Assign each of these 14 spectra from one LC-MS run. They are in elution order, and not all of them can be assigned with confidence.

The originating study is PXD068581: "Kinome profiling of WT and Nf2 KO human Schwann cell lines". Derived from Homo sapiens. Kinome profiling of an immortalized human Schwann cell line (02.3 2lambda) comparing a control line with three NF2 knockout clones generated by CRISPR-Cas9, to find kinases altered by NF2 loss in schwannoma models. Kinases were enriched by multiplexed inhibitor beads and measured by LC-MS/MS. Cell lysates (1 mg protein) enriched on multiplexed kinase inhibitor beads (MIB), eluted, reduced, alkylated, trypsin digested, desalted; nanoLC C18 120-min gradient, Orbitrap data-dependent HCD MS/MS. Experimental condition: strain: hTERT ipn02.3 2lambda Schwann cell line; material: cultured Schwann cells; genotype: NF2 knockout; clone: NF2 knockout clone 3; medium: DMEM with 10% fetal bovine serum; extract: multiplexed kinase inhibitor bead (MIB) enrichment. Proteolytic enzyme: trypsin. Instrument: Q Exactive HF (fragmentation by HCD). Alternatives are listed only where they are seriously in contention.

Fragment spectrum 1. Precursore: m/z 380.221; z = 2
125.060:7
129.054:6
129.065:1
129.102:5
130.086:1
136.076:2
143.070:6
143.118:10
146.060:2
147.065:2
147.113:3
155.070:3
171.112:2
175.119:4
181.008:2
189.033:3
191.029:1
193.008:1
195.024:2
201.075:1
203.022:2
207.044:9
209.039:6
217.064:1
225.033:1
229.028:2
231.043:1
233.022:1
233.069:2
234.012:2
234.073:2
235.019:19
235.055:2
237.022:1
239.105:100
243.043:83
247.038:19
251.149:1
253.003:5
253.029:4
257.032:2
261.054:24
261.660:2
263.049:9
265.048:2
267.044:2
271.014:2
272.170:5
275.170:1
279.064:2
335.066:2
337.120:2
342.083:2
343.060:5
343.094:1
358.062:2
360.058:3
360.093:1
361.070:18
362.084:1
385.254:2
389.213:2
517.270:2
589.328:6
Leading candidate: AVSLNGAK (50%)
Fragment assignments: y1 +K at 147.113, y3 +GA at 275.170, y4 +N at 389.213, y6 +SL at 589.328, b2 +AV at 171.112, y1-18 at 129.102, y1-17 at 130.086, a2 at 143.118

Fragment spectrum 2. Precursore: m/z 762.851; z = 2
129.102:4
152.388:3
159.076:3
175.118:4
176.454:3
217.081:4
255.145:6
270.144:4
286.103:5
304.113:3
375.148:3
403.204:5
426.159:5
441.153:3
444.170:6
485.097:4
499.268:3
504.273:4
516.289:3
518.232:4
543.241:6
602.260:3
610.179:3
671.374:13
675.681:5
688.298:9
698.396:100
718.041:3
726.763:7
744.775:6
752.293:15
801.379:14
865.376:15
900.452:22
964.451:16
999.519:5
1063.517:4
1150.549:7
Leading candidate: ASDTSVVLSM(+15.99)DNNR (99%)
Fragment assignments: y1 +R at 175.118, y3 +NN at 403.204, y4 +D at 518.232, y6 +SM(+15.99) at 752.293, y7 +L at 865.376, y8 +V at 964.451, y9 +V at 1063.517, y10 +S at 1150.549, b2 +AS at 159.076, b4 +DT at 375.148, y6-64 at 688.298, y7-64 at 801.379, y8-64 at 900.452, y9-64 at 999.519, b5-18 at 444.170, b6-18 at 543.241, int SDT-18 at 286.103, int SDT at 304.113

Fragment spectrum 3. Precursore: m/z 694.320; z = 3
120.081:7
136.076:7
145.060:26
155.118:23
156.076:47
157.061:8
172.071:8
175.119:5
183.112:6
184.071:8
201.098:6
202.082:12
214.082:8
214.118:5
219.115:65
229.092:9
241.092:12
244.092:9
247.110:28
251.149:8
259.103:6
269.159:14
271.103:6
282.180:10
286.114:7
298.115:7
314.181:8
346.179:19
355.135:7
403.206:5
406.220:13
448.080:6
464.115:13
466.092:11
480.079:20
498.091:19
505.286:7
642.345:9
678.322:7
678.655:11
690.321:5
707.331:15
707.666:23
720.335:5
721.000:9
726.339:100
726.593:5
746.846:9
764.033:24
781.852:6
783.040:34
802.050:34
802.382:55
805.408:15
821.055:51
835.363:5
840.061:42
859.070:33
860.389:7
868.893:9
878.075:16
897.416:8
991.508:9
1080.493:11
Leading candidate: M(+15.99)VVNEGSDGGQSVYHVHLH (99%)
Fragment assignments: y1 +H at 156.076, y2 +L at 269.159, y3 +H at 406.220, y4 +V at 505.286, y5 +H at 642.345, y6 +Y at 805.408, y6(2+) at 403.206, y8 +SV at 991.508, y14(2+) at 746.846, b2 +M(+15.99)V at 247.110, b3 +V at 346.179, y2-18 at 251.149, b2-64 at 183.112, b3-64 at 282.180, a2 at 219.115, immonium Y at 136.076

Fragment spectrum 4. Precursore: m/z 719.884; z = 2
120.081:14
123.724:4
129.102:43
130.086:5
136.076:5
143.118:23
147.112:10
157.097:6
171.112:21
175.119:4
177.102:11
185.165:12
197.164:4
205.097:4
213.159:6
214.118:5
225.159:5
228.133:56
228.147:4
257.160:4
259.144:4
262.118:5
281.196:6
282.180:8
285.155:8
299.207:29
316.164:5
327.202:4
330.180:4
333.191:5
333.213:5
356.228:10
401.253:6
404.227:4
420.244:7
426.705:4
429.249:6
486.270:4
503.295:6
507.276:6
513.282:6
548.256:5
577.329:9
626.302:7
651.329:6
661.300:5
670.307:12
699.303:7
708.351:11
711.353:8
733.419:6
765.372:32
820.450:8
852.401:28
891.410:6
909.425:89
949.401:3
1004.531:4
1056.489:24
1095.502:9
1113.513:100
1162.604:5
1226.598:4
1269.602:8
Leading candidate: LVSATM(+15.99)SGVTTSLR (60%)
Fragment assignments: y1 +R at 175.119, y5 at 577.329, y7 +GV at 733.419, y8 +S at 820.450, y12 at 1226.598, b2 +LV at 213.159, y10-64 at 1004.531, y12-64 at 1162.604, b3-18 at 282.180, a2 at 185.165

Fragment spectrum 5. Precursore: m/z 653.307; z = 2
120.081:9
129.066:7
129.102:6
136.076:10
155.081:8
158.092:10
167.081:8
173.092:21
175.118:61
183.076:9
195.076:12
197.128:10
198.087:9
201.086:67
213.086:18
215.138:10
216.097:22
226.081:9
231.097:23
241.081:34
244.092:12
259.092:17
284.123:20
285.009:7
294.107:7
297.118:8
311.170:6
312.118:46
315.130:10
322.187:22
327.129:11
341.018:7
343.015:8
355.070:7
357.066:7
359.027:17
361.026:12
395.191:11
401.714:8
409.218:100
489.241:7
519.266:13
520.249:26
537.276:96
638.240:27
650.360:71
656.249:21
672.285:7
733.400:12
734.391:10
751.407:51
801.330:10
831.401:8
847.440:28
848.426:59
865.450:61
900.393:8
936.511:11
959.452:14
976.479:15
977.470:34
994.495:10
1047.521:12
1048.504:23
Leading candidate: EEAE(-18.01)NTLQSFR (45%)
Fragment assignments: y1 +R at 175.118, y2 +F at 322.187, y3 +S at 409.218, y4 +Q at 537.276, y5 +L at 650.360, y6 +T at 751.407, y7 +N at 865.450, y8 +E(-18.01) at 976.479, y9 +A at 1047.521, b2 +EE at 259.092, b6 at 656.249, y1-17 at 158.092, y4-18 at 519.266, y4-17 at 520.249, y6-18 at 733.400, y7-18 at 847.440, y7-17 at 848.426, y8-17 at 959.452, b2-18 at 241.081, b3-18 at 312.118, b6-18 at 638.240, a2 at 231.097, int AE(-18.01)-28 at 155.081, int EA-28 at 173.092, int AE(-18.01) at 183.076, int TL-18 at 197.128, int E(-18.01)N-28 at 198.087, int EA at 201.086, int TL at 215.138, int NT at 216.097, int E(-18.01)N at 226.081, int AE(-18.01)N at 297.118, int E(-18.01)NT at 327.129, immonium F at 120.081

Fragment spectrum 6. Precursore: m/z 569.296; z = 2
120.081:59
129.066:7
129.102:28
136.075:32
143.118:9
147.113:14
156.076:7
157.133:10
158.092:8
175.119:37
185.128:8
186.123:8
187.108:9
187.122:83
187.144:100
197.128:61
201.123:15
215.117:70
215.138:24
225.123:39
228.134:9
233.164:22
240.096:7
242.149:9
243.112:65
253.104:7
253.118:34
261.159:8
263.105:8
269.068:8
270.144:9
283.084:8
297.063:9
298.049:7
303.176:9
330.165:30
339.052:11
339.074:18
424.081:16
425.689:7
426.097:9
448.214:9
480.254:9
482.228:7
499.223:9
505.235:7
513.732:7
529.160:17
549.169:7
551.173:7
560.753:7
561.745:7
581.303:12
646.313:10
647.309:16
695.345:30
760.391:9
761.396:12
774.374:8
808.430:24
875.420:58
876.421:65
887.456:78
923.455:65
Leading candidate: TLDINTAYAR (99%)
Fragment assignments: y1 +R at 175.119, y4 +AYA at 480.254, y5 +T at 581.303, y6 +N at 695.345, y7 +I at 808.430, y8 +D at 923.455, b2 +TL at 215.138, b3 +D at 330.165, y1-17 at 158.092, b2-18 at 197.128, b8-17 at 875.420, a2 at 187.144, immonium Y at 136.075, b8-17+i at 876.421

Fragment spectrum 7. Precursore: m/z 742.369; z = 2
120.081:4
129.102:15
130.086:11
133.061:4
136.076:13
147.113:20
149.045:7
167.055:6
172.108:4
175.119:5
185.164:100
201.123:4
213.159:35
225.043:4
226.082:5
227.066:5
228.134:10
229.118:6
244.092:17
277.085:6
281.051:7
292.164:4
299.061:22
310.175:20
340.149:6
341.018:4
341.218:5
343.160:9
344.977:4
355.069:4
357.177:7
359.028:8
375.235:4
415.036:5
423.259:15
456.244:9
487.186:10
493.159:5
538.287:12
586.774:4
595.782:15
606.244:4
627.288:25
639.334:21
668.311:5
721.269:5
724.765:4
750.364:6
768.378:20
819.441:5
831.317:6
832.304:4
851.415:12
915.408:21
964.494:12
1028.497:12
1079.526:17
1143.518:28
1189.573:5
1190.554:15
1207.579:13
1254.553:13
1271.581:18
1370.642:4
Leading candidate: IVQDLM(+15.99)ETDLYK (99%)
Fragment assignments: y1 +K at 147.113, y2 +Y at 310.175, y3 +L at 423.259, y4 +D at 538.287, y5 +T at 639.334, y6 +E at 768.378, y7 +M(+15.99) at 915.408, y8 +L at 1028.497, y9 +D at 1143.518, y10 +Q at 1271.581, y11 +V at 1370.642, b2 +IV at 213.159, b3 +Q at 341.218, b4 +D at 456.244, y1-18 at 129.102, y1-17 at 130.086, y2-18 at 292.164, y6-18 at 750.364, y7-64 at 851.415, y8-64 at 964.494, y9-64 at 1079.526, y10-64 at 1207.579, y10-17 at 1254.553, y10-18(2+) at 627.288, a2 at 185.164, int DL-28 at 201.123, int VQ at 228.134, int DL at 229.118, int QD at 244.092, int M(+15.99)E at 277.085, int VQD at 343.160, int QDL at 357.177, int M(+15.99)ETD at 493.159, immonium Y at 136.076

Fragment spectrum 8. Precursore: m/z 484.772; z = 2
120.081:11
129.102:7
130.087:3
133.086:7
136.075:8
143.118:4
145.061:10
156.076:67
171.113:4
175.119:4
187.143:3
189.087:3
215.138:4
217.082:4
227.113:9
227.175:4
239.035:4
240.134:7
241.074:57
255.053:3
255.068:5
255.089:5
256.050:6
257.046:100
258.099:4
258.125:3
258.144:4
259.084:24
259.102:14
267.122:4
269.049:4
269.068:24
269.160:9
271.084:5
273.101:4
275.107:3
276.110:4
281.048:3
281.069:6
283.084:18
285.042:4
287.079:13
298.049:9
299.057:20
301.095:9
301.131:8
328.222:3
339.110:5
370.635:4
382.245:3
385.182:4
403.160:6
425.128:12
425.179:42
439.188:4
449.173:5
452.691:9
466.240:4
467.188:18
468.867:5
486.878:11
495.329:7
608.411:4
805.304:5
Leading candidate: SGDTLLLLH (90%)
Fragment assignments: y1 +H at 156.076, y2 +L at 269.160, y3 +L at 382.245, y4 +L at 495.329, y5 +L at 608.411, b2 +SG at 145.061

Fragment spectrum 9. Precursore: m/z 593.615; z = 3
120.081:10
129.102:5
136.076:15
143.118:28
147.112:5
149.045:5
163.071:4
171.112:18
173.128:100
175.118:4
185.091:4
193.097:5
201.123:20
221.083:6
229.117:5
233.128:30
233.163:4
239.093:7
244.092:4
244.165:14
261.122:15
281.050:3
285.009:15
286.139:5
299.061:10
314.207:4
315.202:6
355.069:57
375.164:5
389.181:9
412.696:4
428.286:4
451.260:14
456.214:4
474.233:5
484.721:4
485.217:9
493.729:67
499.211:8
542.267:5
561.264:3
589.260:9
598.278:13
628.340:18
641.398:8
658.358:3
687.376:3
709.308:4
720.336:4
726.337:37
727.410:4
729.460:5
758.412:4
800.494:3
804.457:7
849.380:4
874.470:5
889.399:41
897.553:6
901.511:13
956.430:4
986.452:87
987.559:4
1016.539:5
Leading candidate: PSGEAFVELESEEEVK (55%)
Fragment assignments: y1 +K at 147.112, y6 at 720.336, y7 +E at 849.380, b2 +PS at 185.091, b6 at 589.260, y1-18 at 129.102, a6 at 561.264, immonium F at 120.081

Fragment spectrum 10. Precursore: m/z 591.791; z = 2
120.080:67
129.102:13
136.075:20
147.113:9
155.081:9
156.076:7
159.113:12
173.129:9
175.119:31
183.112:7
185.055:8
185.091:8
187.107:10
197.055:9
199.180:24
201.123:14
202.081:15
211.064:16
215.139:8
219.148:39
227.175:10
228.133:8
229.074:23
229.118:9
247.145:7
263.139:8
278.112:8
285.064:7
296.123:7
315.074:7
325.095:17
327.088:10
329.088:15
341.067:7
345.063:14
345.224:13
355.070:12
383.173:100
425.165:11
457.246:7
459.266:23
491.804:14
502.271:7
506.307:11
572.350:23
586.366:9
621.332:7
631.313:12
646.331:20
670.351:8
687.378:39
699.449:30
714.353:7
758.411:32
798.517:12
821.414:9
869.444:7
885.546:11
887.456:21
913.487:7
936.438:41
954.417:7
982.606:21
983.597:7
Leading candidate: FVDEADAFLR (80%)
Fragment assignments: y1 +R at 175.119, y4 +AFL at 506.307, y5 +D at 621.332, y7 +EA at 821.414, y8 +D at 936.438, b2 +FV at 247.145, a2 at 219.148, immonium F at 120.080

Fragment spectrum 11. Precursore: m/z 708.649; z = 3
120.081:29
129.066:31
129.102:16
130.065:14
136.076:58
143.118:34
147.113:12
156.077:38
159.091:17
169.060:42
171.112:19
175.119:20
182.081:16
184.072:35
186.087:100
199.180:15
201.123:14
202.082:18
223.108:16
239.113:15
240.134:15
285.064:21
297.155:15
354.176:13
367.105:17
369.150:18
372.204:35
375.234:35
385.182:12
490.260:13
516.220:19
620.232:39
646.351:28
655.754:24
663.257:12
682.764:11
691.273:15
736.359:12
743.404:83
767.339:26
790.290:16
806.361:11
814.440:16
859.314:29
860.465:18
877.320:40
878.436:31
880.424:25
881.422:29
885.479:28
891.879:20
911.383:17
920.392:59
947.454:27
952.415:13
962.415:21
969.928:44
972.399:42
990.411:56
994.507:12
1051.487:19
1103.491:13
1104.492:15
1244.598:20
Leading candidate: GQVGGDVNVEMDAAPGVDLSR, carrying a calcium ion in place of two protons (+37.947 Da) at an undetermined site (90%)
Fragment assignments: y1 +R at 175.119, y3 +LS at 375.234, y4 +D at 490.260, y6 +GV at 646.351, y7 +P at 743.404, y7(2+) at 372.204, y8 +A at 814.440, y9 +A at 885.479, y17(2+) at 891.879, y18(2+) +G at 920.392, y19(2+) +V at 969.928, b2 +GQ at 186.087, y18-18(2+) at 911.383, b2-17 at 169.060, int AAP at 240.134, int AAPG at 297.155

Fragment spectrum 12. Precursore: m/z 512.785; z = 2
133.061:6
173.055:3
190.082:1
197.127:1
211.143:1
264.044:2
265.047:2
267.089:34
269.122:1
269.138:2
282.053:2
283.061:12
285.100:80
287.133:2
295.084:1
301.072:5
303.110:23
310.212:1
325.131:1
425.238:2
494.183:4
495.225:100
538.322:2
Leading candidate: LPVIDPISGN (90%)
Fragment assignments: y1 +N at 133.061, y2 +G at 190.082, b2 +LP at 211.143, b3 +V at 310.212, b5 +ID at 538.322, y2-17 at 173.055

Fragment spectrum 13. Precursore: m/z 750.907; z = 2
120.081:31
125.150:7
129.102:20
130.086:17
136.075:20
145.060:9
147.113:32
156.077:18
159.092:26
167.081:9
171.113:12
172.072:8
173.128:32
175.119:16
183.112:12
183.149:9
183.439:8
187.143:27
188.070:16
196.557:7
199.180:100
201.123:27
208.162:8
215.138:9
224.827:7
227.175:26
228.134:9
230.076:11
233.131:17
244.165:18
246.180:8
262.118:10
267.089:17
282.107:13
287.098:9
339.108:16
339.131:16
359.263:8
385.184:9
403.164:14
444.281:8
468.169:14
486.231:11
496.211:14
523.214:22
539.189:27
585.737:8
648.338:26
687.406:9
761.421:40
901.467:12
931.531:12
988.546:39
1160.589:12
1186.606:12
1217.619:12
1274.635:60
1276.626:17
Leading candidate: ILGGGDGGILC(+57.02)EIVK (99%)
Fragment assignments: y1 +K at 147.113, y2 +V at 246.180, y3 +I at 359.263, y5 +C(+57.02)E at 648.338, y6 +L at 761.421, y8 +GI at 931.531, y9 +G at 988.546, y11 +GD at 1160.589, y12 +G at 1217.619, y13 +G at 1274.635, b2 +IL at 227.175, y1-18 at 129.102, y1-17 at 130.086, a2 at 199.180, int GGG at 172.072, int LGG at 228.134, int GGD at 230.076, int GGGD at 287.098, int LC(+57.02)E at 403.164

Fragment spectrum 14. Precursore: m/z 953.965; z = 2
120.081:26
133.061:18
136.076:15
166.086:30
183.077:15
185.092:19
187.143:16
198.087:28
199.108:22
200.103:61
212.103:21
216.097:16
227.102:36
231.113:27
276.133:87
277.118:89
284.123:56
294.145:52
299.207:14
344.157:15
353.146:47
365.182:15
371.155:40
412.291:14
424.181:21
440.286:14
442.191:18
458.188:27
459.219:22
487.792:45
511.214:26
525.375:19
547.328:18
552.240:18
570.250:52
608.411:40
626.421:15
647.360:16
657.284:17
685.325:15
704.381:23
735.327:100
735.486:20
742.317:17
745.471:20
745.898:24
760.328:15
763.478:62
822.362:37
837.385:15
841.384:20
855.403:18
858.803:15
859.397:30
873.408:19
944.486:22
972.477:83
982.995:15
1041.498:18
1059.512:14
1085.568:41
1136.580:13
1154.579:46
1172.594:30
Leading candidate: LPSGLGC(+57.02)STVLSPEGSAQF (90%)
Fragment assignments: y1 +F at 166.086, y2 +Q at 294.145, y3 +A at 365.182, y7 at 735.327, y8 +S at 822.362, b7 at 685.325, b9 +ST at 873.408, b10 +V at 972.477, b11 +L at 1085.568, b12 +S at 1172.594, y2-18 at 276.133, y2-17 at 277.118, b9-18 at 855.403, b12-18 at 1154.579, a10 at 944.486, int GSA-18 at 198.087, int GSA at 216.097, int PEG at 284.123, int GSAQ at 344.157, int SPEG at 371.155, int PEGSA at 442.191, int PEGSAQ at 570.250, immonium F at 120.081